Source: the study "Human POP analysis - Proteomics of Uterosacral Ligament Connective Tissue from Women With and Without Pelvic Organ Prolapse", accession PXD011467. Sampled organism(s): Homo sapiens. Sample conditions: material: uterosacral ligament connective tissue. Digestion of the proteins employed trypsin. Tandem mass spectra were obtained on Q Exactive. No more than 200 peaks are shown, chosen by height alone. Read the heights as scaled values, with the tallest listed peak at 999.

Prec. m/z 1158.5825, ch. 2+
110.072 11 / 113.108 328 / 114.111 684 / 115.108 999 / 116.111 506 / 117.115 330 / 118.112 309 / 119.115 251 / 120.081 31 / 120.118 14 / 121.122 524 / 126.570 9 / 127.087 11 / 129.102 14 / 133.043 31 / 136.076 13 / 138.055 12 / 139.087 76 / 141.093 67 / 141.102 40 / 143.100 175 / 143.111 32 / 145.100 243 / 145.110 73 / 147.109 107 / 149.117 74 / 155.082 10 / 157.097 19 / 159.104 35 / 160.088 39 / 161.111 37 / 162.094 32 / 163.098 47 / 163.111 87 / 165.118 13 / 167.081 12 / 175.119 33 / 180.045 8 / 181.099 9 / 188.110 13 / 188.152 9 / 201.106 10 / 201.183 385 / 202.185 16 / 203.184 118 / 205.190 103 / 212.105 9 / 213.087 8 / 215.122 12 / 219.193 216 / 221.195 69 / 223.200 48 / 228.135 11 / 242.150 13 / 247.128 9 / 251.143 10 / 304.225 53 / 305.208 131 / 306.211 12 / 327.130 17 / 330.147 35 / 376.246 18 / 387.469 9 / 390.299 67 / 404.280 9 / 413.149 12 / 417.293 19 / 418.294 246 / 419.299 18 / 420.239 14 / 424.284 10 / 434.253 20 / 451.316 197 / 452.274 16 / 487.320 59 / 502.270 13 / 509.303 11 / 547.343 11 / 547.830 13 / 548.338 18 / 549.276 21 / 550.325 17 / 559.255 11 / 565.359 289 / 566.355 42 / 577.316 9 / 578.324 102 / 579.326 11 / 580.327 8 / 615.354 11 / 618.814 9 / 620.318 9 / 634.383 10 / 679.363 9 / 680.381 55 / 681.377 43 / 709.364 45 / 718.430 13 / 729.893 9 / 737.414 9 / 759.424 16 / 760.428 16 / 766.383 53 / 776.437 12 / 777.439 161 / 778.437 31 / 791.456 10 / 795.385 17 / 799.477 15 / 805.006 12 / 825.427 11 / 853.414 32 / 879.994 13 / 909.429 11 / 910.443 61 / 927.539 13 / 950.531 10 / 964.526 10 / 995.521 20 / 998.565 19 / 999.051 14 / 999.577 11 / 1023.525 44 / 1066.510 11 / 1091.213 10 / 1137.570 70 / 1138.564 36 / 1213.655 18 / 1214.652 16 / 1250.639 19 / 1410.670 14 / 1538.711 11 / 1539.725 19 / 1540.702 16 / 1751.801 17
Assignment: [+304.2054]-LC[+57.0215]MGSGLNLC[+57.0215]EPN[+0.9840]NK[+304.2054] [99%]
Elemental formula: C82[13C]14H162N26[15N]2O31S3
Bonds covered: 14 of 14
Source protein: Serotransferrin (TF, P02787)
Residues the ladder does not order: none
Assignments: 113.108 = reporter ion | 114.111 = reporter ion | 115.108 = reporter ion | 116.111 = reporter ion | 117.115 = reporter ion | 118.112 = reporter ion | 119.115 = reporter ion | 120.118 = reporter ion | 121.122 = reporter ion | 133.043 = imm. C(cam) | 327.130 = int PN[+0.9840]N | 390.299 = a_1 | 418.294 = b_1 | 419.299 = b_1 iso1 | 451.316 = y_1 | 548.338 = y_2-17 | 550.325 = a_2 | 565.359 = y_2 | 578.324 = b_2 | 579.326 = b_2 iso1 | 580.327 = b_2 iso2 | 680.381 = y_3 | 709.364 = b_3 | 759.424 = y_4-18 | 766.383 = b_4 | 777.439 = y_4 | 778.437 = y_4 iso1 | 795.385 = y_12-18^2+ | 825.427 = a_5 | 853.414 = b_5 | 910.443 = b_6 | 995.521 = a_7 | 1023.525 = b_7 | 1066.510 = y_6 | 1137.570 = b_8 | 1138.564 = b_8 iso1 | 1250.639 = b_9 | 1410.670 = b_10 | 1539.725 = b_11 | 1751.801 = b_13